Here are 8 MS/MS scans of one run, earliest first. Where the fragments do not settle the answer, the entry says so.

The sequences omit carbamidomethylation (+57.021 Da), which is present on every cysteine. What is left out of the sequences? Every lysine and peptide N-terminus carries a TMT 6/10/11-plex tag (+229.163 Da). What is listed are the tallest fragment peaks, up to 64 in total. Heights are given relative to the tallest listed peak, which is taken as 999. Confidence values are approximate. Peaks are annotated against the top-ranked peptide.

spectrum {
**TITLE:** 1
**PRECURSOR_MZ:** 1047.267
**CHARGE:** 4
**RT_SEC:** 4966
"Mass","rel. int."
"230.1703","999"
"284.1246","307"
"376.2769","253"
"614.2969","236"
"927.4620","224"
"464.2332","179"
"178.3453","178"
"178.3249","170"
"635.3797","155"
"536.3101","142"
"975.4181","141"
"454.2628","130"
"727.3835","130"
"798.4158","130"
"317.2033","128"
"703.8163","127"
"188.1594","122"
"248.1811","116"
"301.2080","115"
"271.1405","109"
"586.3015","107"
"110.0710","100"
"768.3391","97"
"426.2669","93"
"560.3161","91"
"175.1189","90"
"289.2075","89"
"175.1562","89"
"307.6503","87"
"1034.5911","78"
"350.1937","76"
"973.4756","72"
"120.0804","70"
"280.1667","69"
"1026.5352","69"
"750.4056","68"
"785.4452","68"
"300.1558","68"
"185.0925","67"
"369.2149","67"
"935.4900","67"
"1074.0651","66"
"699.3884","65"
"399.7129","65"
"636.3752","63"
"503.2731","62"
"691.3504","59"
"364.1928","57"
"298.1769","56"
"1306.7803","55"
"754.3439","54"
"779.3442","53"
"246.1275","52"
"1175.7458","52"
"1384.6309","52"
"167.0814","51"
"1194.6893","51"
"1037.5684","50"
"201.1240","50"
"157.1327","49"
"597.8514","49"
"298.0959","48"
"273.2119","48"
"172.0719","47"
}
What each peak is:
y1	376.2769
y2	536.3101
y3	635.3797
y4	750.4056
y6	1194.6893
y6²⁺	597.8514
y9²⁺	785.4452
b1	317.2033
b2	454.2628
b3	614.2969
b3²⁺	307.6503
b4	727.3835
b4²⁺	364.1928
b5	798.4158
b5²⁺	399.7129
b6	927.4620
b6²⁺	464.2332
b7	1026.5352
b10²⁺	703.8163
b11²⁺	768.3391
b15²⁺	975.4181
a1	289.2075
a2	426.2669
a3	586.3015
a4	699.3884
internal-PS-H2O	167.0814
internal-PS	185.0925
internal-SL	201.1240
internal-LPS-H2O	280.1667
internal-PAD	284.1246
internal-HC	298.0959
internal-LPS	298.1769
internal-AEV	300.1558
internal-PSLA	369.2149
imm H	110.0710
imm F	120.0804
whole tag	230.1703
Best match: SHCIAEVENDEMPADLPSLAADFVESKDVCK and a sodium ion in place of a proton (+21.982 Da), position not fixed by the fragments
Confidence in the match: fairly high

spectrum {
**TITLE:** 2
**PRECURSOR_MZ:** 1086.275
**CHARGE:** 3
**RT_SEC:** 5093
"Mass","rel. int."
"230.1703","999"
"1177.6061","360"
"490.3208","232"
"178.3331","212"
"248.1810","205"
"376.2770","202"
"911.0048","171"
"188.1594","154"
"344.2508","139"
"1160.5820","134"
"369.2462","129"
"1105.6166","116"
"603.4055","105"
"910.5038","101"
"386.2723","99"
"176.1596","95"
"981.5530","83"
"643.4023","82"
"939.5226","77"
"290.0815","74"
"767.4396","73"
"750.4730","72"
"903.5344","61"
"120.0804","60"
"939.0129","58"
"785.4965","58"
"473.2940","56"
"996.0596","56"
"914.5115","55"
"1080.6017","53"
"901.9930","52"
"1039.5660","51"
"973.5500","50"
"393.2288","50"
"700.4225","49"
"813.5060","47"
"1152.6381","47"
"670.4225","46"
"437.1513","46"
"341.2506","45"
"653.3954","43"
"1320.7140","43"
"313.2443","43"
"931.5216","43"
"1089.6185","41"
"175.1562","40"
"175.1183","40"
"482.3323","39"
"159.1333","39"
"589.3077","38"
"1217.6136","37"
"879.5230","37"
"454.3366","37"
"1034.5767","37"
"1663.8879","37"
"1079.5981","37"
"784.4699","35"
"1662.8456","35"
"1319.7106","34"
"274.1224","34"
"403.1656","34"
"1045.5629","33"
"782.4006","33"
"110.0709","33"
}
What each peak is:
y1	376.2770
y2	490.3208
y3	603.4055
y4	750.4730
y5	879.5230
y7	1152.6381
b1	386.2723
b4	670.4225
b5	784.4699
b8	1177.6061
b8²⁺	589.3077
b12²⁺	910.5038
b13²⁺	939.0129
y2-NH3	473.2940
b2-NH3	482.3323
b4-NH3	653.3954
b5-NH3	767.4396
b6-NH3	914.5115
b7-NH3	1045.5629
b8-NH3	1160.5820
b9-NH3	1217.6136
b12-NH3²⁺	901.9930
prec-H2O³⁺	1079.5981
internal-LCE	403.1656
internal-CEF	437.1513
internal-DGLK	643.4023
imm F	120.0804
whole tag	230.1703
b12²⁺ iso1	911.0048
b13²⁺ iso1	939.5226
Best match: RIGNNFMDGLKDGIILCEFINK at M+2
Confidence in the match: high
PTMs: only the fixed ones

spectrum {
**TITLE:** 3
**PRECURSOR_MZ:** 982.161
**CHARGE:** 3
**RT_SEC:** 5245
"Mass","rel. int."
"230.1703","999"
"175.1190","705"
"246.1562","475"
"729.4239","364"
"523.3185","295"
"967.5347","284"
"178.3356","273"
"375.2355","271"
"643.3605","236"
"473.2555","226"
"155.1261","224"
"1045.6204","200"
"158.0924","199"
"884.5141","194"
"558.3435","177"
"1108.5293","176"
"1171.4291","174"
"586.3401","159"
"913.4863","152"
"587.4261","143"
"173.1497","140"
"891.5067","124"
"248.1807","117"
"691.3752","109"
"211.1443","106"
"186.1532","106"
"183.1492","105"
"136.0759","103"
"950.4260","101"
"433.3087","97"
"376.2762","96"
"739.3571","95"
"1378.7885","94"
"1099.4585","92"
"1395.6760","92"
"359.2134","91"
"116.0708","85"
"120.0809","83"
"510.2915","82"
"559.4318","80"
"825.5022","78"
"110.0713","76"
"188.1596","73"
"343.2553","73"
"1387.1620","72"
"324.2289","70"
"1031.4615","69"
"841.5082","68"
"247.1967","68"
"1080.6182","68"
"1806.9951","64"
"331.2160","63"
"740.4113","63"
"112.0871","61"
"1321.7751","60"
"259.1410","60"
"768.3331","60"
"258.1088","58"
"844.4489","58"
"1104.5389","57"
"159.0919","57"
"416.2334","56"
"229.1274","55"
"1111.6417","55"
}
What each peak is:
y1	175.1190
y2	246.1562
y6	729.4239
y7	844.4489
y9	1104.5389
y16²⁺	950.4260
b1	587.4261
b5	1045.6204
b5²⁺	523.3185
b15²⁺	1108.5293
y1-NH3	158.0924
y2-NH3	229.1274
a1	559.4318
imm R-NH3	112.0871
whole tag	230.1703
Best match: KLETDISQMQGEMEDILQEAR with a sodium ion in place of a proton (+21.982 Da); the site is not settled
Confidence in the match: low

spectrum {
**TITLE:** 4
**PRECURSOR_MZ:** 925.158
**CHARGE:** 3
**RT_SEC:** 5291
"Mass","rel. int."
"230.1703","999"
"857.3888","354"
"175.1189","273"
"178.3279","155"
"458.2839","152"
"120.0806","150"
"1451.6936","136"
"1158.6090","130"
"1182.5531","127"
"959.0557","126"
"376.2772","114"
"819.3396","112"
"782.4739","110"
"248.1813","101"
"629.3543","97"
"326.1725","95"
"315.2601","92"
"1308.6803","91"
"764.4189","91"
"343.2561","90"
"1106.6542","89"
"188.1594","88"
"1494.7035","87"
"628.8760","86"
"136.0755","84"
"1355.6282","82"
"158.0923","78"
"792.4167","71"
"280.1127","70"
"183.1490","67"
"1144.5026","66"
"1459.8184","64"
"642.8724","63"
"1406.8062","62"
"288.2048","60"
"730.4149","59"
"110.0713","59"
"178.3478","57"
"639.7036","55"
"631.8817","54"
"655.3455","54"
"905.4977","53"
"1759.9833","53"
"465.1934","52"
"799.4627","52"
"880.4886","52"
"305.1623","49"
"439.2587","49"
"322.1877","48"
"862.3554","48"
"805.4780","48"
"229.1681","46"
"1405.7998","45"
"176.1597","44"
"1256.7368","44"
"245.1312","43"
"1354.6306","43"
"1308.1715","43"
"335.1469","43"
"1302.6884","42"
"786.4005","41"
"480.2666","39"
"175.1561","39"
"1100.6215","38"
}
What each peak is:
y1	175.1189
y2	322.1877
y6	857.3888
y17²⁺	1158.6090
b1	343.2561
b2	458.2839
b4	629.3543
b5	792.4167
b6	905.4977
b7²⁺	631.8817
b13²⁺	959.0557
y1-NH3	158.0923
y2-NH3	305.1623
y3-NH3	465.1934
y12-NH3	1494.7035
a1	315.2601
a5	764.4189
internal-PPIPLD[+21.9819]	655.3455
imm F	120.0806
imm Y	136.0755
whole tag	230.1703
Best match: LDGNYLKPPIPLDLMMCFR with a sodium ion in place of a proton (+21.982 Da) (unlocalised)
Confidence in the match: fairly high

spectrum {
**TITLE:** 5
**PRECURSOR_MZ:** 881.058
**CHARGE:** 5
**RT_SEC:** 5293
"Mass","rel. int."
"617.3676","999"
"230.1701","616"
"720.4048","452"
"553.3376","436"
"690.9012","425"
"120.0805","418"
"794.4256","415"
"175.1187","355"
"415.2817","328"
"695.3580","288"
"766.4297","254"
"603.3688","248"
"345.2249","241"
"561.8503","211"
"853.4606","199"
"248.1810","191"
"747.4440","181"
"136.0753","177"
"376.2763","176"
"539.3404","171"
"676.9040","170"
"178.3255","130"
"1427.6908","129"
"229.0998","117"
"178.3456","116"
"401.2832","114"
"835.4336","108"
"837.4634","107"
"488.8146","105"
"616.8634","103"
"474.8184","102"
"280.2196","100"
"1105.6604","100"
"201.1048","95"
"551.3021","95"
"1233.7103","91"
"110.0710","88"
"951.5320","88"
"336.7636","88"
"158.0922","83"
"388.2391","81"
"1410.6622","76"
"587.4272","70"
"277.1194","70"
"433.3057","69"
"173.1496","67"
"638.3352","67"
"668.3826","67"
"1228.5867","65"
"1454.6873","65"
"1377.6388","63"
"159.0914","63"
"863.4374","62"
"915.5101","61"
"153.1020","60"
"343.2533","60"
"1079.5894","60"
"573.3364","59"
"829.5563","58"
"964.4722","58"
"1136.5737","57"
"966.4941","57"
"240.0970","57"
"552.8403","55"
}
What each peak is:
y1	175.1187
y3	345.2249
y5	573.3364
y6	720.4048
y7	835.4336
y8	964.4722
y10	1228.5867
y12	1427.6908
y23²⁺	1454.6873
b1	587.4272
b3	829.5563
b3²⁺	415.2817
b4²⁺	488.8146
b5	1105.6604
b5²⁺	553.3376
b6²⁺	617.3676
b7²⁺	690.9012
b8²⁺	747.4440
y1-NH3	158.0922
y12-NH3	1410.6622
internal-PM-CO	201.1048
internal-PM	229.0998
internal-EF	277.1194
imm F	120.0805
imm Y	136.0753
whole tag	230.1701
Best match: KIEFEQFLPMMQAISNNKDQATYEDFVEGLR with a sodium ion in place of a proton (+21.982 Da) (unlocalised)
Confidence in the match: fairly high

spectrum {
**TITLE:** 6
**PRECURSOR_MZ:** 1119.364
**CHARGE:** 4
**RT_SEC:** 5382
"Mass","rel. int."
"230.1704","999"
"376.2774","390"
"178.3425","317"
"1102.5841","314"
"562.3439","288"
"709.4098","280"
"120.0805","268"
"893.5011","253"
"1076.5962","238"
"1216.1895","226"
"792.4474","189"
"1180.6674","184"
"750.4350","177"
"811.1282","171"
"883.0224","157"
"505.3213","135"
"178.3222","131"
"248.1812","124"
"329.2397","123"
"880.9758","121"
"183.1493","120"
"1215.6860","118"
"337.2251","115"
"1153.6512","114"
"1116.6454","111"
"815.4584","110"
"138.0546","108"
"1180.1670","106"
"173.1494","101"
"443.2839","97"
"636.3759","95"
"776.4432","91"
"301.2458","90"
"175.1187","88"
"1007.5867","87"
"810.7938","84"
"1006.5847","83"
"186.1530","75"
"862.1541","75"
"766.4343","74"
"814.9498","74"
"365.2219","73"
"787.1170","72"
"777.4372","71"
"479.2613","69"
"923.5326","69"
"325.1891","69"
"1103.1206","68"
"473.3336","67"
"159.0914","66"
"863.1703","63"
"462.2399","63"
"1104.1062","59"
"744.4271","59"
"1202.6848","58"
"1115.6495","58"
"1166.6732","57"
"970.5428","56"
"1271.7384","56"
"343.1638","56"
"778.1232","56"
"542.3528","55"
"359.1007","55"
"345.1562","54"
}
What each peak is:
y1	376.2774
y2	505.3213
y3	562.3439
y4	709.4098
b1	329.2397
b2	443.2839
b3	542.3528
b7	1271.7384
b7²⁺	636.3759
b9²⁺	750.4350
b10²⁺	814.9498
b13²⁺	1115.6495
b14²⁺	1180.1670
b14³⁺	787.1170
b15²⁺	1215.6860
b15³⁺	810.7938
a1	301.2458
internal-PIN	325.1891
internal-NFTV	462.2399
imm F	120.0805
whole tag	230.1704
b15³⁺ iso1	811.1282
b10²⁺ iso1	815.4584
b14²⁺ iso1	1180.6674
b15²⁺ iso1	1216.1895
Best match: VNVKNEEIDEMIKEAP[+15.9949]GPINFTVFLTMFGEK at M+2
Confidence in the match: medium
Next best: VNVKNEEIDEMIKEAPGPINFTVFLTM[+15.9949]FGEK at M+2 (very low)
Same sequence; the site is what is uncertain.

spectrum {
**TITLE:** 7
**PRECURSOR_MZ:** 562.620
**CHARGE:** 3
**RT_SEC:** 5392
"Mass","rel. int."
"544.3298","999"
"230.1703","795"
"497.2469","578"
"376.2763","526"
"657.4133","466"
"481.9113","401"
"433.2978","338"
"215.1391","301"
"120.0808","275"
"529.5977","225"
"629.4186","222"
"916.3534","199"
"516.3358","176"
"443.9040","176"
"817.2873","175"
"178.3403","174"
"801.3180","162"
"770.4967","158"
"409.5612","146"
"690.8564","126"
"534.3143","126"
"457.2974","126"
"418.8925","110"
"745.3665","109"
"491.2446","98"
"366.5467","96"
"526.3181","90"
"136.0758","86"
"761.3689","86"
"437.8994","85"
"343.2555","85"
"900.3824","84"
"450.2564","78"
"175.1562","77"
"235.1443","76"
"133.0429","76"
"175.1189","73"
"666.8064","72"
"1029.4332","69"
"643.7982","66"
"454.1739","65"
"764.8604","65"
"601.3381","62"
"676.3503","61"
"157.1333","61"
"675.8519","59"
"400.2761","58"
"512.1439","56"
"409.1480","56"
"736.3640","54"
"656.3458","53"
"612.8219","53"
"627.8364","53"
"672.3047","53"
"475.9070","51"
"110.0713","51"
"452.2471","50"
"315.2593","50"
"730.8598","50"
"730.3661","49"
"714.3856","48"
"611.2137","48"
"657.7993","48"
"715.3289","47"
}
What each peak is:
y2	215.1391
y7	817.2873
y8	916.3534
y9	1029.4332
b1	343.2555
b2	400.2761
b3	457.2974
b4	544.3298
b5	657.4133
b6	770.4967
b4-H2O	526.3181
a1	315.2593
a4	516.3358
a5	629.4186
imm F	120.0808
imm C(cam)	133.0429
whole tag	230.1703
Best match: LGGSLIVAFEGCPV and a calcium ion in place of two protons (+37.947 Da), position not fixed by the fragments
Confidence in the match: fairly high

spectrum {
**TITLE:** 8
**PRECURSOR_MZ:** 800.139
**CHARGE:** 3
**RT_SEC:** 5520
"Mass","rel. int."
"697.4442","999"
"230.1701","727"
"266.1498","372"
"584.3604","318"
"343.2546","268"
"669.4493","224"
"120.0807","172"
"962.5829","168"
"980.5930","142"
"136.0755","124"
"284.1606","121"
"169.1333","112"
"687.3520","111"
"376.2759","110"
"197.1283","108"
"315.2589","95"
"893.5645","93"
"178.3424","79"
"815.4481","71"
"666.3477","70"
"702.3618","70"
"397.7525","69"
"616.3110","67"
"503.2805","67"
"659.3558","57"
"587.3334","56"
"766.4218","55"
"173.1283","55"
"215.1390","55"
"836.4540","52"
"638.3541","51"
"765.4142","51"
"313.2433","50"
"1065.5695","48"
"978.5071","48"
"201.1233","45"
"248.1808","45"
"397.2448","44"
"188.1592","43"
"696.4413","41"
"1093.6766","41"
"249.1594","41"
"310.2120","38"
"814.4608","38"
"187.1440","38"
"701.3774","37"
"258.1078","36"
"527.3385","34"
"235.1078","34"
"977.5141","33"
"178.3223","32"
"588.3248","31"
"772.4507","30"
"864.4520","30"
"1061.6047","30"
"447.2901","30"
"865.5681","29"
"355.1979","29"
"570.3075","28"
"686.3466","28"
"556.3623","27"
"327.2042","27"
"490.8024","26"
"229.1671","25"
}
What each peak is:
y1	376.2759
y3	587.3334
y4	702.3618
y5	815.4481
y6	978.5071
b1	343.2546
b3	527.3385
b4	584.3604
b5	697.4442
b7	893.5645
b8	980.5930
b9	1093.6766
y3-NH3	570.3075
b8-H2O	962.5829
a1	315.2589
a4	556.3623
a5	669.4493
a7	865.5681
internal-PV-CO	169.1333
internal-SL-CO	173.1283
internal-LT-CO	187.1440
internal-PV	197.1283
internal-SL	201.1233
internal-LT	215.1390
internal-PVS-H2O	266.1498
internal-PVS	284.1606
internal-LPV	310.2120
internal-PSGL	355.1979
internal-LPVS	397.2448
imm Y	136.0755
whole tag	230.1701
Best match: LPSGLPVSLLTLYLDNN[-17.0265]K
Confidence in the match: very low
Next best: LPSGLPVSLLTLYLDN[-17.0265]NK (very low)
Same sequence; the site is what is uncertain.

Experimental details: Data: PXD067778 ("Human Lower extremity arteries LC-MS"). Sample source (organism): Homo sapiens. The study screens proteins in lower extremity arteries from patients with type 2 diabetes and from non-diabetic controls to find therapeutic targets for diabetic vascular complications. Three diabetic and three control artery samples, obtained at amputation, were labelled with a 6-plex TMT and measured together in repeated injections. Sample details: material: lower extremity artery. enzyme=trypsin. The peptide ions were fragmented by HCD; the mass spectrometer was TripleTOF 5600.